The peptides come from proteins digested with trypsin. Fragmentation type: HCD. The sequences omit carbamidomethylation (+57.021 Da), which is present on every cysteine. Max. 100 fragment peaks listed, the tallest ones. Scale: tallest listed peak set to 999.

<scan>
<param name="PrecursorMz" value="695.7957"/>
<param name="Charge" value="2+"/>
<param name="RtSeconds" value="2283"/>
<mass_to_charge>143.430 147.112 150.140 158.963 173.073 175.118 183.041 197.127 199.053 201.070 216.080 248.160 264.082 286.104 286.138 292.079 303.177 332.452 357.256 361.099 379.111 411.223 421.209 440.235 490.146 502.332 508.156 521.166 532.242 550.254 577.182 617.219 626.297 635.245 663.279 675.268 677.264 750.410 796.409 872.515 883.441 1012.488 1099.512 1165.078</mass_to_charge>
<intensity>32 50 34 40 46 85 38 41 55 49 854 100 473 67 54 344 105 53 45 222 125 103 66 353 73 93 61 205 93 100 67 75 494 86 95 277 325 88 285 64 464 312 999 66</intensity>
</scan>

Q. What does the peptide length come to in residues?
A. Length: 13 residues.

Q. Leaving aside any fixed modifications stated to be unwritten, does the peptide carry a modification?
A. No modification to report.

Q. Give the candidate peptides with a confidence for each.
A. {"CMSESVAGEHGAR": "almost certain, 99%"}

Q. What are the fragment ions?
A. y1 at 175.118; a2 at 264.082; b2 at 292.079; y3 at 303.177; b3-H2O at 361.099; b3 at 379.111; y4 at 440.235; b4-H2O at 490.146; b4 at 508.156; y11^2 at 550.254; b5-H2O at 577.182; y6 at 626.297; y8 at 796.409; y9 at 883.441; y10 at 1012.488; y11 at 1099.512

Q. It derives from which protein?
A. ATP synthase gamma chain (atpG, Q6MGM6, Bdellovibrio bacteriovorus), residues 237 to 249.

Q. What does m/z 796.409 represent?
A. The signal at m/z 796.409 corresponds to y8, namely the last 8 residues (VAGEHGAR), charge 1+.

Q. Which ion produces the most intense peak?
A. The signal at m/z 1099.512 is annotated y11: the last 11 residues (SESVAGEHGAR), charge 1+.

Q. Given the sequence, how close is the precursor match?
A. Taking 695.7955 as the calculated m/z, the error equals +0.2 ppm.